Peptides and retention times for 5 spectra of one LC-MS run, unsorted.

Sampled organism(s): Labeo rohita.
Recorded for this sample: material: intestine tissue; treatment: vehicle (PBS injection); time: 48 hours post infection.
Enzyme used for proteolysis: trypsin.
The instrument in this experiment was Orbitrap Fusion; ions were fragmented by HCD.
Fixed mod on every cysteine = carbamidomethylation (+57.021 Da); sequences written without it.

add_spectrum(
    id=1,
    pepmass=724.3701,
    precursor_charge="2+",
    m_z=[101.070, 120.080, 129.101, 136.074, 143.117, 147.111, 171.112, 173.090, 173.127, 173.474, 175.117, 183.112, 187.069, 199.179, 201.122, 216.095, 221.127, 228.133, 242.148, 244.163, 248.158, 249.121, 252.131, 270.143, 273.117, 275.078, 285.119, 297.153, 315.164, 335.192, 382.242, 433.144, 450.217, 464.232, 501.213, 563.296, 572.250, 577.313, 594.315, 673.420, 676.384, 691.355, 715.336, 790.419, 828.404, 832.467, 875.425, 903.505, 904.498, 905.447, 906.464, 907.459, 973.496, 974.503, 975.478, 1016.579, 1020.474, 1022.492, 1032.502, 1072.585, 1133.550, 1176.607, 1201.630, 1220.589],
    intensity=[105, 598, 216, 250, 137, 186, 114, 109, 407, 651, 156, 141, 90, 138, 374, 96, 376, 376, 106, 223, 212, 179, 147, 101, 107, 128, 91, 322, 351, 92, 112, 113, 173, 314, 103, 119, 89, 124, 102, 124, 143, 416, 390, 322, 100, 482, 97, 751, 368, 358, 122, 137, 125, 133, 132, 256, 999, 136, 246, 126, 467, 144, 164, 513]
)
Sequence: GGLSLDDVNLSETK
Chance of being right: 99%
Assignments: [(147.111, "y1 +K"), (248.158, "y2 +T"), (464.232, "y4 +SE"), (577.313, "y5 +L"), (691.355, "y6 +N"), (790.419, "y7 +V"), (905.447, "y8 +D"), (1020.474, "y9 +D"), (1133.550, "y10 +L"), (1220.589, "y11 +S"), (228.133, "b3 +GGL"), (315.164, "b4 +S"), (129.101, "y1-H2O"), (297.153, "b4-H2O")]
Likely co-fragmented peptide: GTNCIAGVLIDSTK, 2+, precursor 724.87. Ions: b3 273.117, y3 335.192, b4 433.144, y4 450.217, y5 563.296, y6 676.384, y8 832.467, y9 903.505
Elution time: 67.2 minutes

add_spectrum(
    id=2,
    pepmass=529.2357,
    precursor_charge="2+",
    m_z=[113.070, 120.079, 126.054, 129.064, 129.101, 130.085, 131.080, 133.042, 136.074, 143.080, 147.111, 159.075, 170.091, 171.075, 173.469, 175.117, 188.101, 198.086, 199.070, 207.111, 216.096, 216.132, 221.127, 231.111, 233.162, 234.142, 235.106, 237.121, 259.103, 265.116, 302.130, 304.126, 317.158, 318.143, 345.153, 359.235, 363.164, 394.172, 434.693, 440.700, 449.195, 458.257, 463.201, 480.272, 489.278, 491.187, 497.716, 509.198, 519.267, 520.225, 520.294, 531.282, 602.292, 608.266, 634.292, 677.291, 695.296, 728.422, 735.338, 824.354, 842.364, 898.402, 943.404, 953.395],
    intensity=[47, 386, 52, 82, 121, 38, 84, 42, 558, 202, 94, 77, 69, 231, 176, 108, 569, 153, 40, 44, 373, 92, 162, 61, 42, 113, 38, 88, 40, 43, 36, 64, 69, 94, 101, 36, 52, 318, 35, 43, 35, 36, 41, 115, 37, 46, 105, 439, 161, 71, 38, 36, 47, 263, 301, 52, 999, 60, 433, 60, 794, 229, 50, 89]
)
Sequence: NTFSVDCSK
Chance of being right: 99%
Assignments: [(147.111, "y1 +K"), (234.142, "y2 +S"), (394.172, "y3 +C"), (509.198, "y4 +D"), (608.266, "y5 +V"), (695.296, "y6 +S"), (842.364, "y7 +F"), (943.404, "y8 +T"), (216.096, "b2 +NT"), (363.164, "b3 +F"), (129.101, "y1-H2O"), (130.085, "y1-NH3"), (216.132, "y2-H2O"), (491.187, "y4-H2O"), (677.291, "y6-H2O"), (824.354, "y7-H2O"), (463.201, "y8-H2O++"), (198.086, "b2-H2O"), (199.070, "b2-NH3"), (345.153, "b3-H2O"), (188.101, "a2"), (520.225, "precursor-H2O++"), (207.111, "int FS-CO"), (235.106, "int FS"), (302.130, "int SVD"), (120.079, "immonium F"), (133.042, "immonium C(cam)")]
Likely co-fragmented peptide: GTYTDCAIR, 2+, precursor 528.74. Ions: b2 159.075, y1 175.117, y3 359.235, y4 519.267, y5 634.292, y6 735.338, y7 898.402
Elution time: 34.4 minutes

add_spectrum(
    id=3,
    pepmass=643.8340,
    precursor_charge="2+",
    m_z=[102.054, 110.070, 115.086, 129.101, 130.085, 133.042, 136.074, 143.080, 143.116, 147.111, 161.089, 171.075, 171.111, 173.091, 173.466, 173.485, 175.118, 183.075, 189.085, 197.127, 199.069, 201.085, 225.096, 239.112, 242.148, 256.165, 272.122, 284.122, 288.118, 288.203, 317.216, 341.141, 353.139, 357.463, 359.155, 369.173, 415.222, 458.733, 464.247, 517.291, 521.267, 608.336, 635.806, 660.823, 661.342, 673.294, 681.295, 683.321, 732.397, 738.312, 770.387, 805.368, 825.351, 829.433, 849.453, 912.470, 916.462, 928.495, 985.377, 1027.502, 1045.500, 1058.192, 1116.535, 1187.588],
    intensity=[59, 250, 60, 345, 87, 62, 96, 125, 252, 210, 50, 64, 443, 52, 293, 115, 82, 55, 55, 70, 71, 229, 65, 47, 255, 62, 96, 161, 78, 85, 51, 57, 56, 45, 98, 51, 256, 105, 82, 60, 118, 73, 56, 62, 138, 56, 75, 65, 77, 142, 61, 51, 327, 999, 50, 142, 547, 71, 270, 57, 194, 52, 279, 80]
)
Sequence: VAAESPAGSAEGLK
Chance of being right: 99%
Assignments: [(147.111, "y1 +K"), (317.216, "y3 +GL"), (517.291, "y5 +AE"), (661.342, "y7 +GS"), (732.397, "y8 +A"), (829.433, "y9 +P"), (415.222, "y9++"), (916.462, "y10 +S"), (458.733, "y10++"), (1045.500, "y11 +E"), (1116.535, "y12 +A"), (1187.588, "y13 +A"), (171.111, "b2 +VA"), (242.148, "b3 +A"), (683.321, "b8"), (129.101, "y1-H2O"), (130.085, "y1-NH3"), (1027.502, "y11-H2O"), (143.116, "a2"), (115.086, "int AA-CO"), (143.080, "int AA"), (173.091, "int AE-CO"), (183.075, "int AE-H2O"), (201.085, "int AE"), (272.122, "int AAE"), (288.118, "int AES"), (359.155, "int AAES"), (102.054, "immonium E")]
Elution time: 36.8 minutes

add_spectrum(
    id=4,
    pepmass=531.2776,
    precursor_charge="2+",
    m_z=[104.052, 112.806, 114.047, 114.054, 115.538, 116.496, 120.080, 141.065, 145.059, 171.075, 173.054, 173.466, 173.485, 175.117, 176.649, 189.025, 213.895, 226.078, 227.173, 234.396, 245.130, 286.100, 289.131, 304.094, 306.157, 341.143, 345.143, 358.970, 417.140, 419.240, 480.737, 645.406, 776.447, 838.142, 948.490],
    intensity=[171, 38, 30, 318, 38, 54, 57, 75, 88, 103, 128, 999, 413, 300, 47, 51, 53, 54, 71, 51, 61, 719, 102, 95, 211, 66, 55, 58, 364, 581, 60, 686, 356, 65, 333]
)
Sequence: [Acetyl]-AGDMLLLMR
Chance of being right: 99%
Assignments: [(175.117, "y1 +R"), (306.157, "y2 +M"), (419.240, "y3 +L"), (645.406, "y5 +LL"), (776.447, "y6 +M"), (948.490, "y8 +GD"), (114.054, "b1 +[Acetyl]-A"), (171.075, "b2 +G"), (286.100, "b3 +D"), (417.140, "b4 +M"), (289.131, "y2-NH3"), (145.059, "int GD-CO"), (173.054, "int GD"), (227.173, "int LL"), (245.130, "int ML"), (304.094, "int GDM"), (104.052, "immonium M")]
Elution time: 99.4 minutes

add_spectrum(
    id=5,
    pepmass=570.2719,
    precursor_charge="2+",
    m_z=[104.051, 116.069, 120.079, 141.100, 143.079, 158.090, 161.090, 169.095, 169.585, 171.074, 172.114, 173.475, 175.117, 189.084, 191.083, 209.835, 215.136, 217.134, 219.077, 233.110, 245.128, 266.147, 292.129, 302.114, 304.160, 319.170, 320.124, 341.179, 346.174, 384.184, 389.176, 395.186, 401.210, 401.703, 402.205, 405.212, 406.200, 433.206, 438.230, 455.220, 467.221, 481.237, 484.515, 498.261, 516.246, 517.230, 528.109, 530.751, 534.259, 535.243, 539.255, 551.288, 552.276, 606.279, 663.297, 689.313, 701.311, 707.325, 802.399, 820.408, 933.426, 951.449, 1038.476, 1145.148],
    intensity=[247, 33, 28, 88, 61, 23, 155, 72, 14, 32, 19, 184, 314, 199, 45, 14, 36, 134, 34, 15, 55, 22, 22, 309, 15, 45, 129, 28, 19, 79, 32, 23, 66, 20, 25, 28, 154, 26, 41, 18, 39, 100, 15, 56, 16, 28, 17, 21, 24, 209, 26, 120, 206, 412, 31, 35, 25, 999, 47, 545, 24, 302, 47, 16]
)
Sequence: TSMLTAESGSR
Chance of being right: 99%
Assignments: [(175.117, "y1 +R"), (319.170, "y3 +GS"), (406.200, "y4 +S"), (535.243, "y5 +E"), (606.279, "y6 +A"), (707.325, "y7 +T"), (820.408, "y8 +L"), (951.449, "y9 +M"), (1038.476, "y10 +S"), (189.084, "b2 +TS"), (320.124, "b3 +M"), (433.206, "b4 +L"), (534.259, "b5 +T"), (158.090, "y1-NH3"), (389.176, "y4-NH3"), (517.230, "y5-H2O"), (689.313, "y7-H2O"), (802.399, "y8-H2O"), (401.703, "y8-H2O++"), (933.426, "y9-H2O"), (467.221, "y9-H2O++"), (171.074, "b2-H2O"), (302.114, "b3-H2O"), (516.246, "b5-H2O"), (161.090, "a2"), (292.129, "a3"), (405.212, "a4"), (191.083, "int SM-CO"), (215.136, "int LT"), (217.134, "int ML-CO"), (219.077, "int SM"), (245.128, "int ML"), (346.174, "int MLT"), (104.051, "immonium M")]
Elution time: 34.3 minutes